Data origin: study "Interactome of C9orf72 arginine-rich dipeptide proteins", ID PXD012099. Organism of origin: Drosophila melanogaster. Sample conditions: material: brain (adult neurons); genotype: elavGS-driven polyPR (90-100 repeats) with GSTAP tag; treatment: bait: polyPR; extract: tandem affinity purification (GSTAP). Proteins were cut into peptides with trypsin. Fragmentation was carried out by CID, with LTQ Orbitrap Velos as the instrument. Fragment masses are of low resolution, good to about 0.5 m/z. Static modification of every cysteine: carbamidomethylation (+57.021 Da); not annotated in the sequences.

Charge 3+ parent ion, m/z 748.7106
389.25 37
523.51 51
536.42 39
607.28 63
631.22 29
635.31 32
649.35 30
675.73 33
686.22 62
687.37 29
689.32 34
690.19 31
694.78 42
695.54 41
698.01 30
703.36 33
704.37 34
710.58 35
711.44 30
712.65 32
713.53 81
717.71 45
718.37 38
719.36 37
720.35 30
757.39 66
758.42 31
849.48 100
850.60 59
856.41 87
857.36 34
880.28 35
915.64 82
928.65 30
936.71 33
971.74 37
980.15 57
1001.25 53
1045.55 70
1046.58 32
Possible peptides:
  [Formyl]-GSLEDQVVQTNPVLEAFGNAK 0.80
  something unlisted 0.20
Assignments:
389.25 37 y4
523.51 51 y10^2
536.42 39 y5
607.28 63 y6
631.22 29 y12^2
635.31 32 unassigned
649.35 30 unassigned
675.73 33 unassigned
686.22 62 unassigned
687.37 29 unassigned
689.32 34 unassigned
690.19 31 unassigned
694.78 42 y13^2
695.54 41 unassigned
698.01 30 unassigned
703.36 33 unassigned
704.37 34 unassigned
710.58 35 unassigned
711.44 30 unassigned
712.65 32 unassigned
713.53 81 unassigned
717.71 45 unassigned
718.37 38 unassigned
719.36 37 unassigned
720.35 30 unassigned
757.39 66 b7
758.42 31 b7+i
849.48 100 y8
850.60 59 y8+i
856.41 87 b8
857.36 34 b8+i
880.28 35 unassigned
915.64 82 y17^2
928.65 30 b17^2
936.71 33 unassigned
971.74 37 unassigned
980.15 57 y18^2
1001.25 53 unassigned
1045.55 70 y10
1046.58 32 y10+i